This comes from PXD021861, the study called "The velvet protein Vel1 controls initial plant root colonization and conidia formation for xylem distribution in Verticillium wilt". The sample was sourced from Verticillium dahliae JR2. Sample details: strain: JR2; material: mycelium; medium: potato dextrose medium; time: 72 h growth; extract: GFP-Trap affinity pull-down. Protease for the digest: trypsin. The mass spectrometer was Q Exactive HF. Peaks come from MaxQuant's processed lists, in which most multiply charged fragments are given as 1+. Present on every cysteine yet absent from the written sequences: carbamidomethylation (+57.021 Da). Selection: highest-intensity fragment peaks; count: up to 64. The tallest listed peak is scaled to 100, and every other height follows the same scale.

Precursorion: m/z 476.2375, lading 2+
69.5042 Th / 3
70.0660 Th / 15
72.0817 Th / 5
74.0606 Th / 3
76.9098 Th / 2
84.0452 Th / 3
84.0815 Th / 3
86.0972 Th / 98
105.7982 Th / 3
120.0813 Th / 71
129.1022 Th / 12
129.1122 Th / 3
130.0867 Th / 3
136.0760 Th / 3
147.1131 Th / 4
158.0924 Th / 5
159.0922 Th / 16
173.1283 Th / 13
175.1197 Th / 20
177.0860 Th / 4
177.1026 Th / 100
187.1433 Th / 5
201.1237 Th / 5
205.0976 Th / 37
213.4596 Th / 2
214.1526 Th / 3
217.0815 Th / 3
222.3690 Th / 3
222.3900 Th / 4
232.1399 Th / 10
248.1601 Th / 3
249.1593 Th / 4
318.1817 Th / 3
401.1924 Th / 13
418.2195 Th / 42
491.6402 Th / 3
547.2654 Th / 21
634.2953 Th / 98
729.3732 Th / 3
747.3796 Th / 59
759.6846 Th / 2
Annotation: 175.1197: y1, 232.1399: y2, 418.2195: y3, 547.2654: y4, 634.2953: y5, 747.3796: y6, 205.0976: b2, 318.1817: b3, 158.0924: y1-17, 401.1924: y3-17, 729.3732: y6-18, 177.1026: a2, 173.1283: internal LS-28, 201.1237: internal LS, 217.0815: internal SE, 84.0452: E-18 immonium, 86.0972: L/I immonium, 120.0813: F immonium, 129.1122: R immonium, 159.0922: W immonium
Proposed peptide: GFLSEWGR
P(correct): 99%
Mods: none | Chemical formula: C44H62N12O12 | Calculated mass: 950.4610 Da | Error: -0.6 ppm | Cleavages seen: 6 of 7 | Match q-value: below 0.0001 | Species: Verticillium dahliae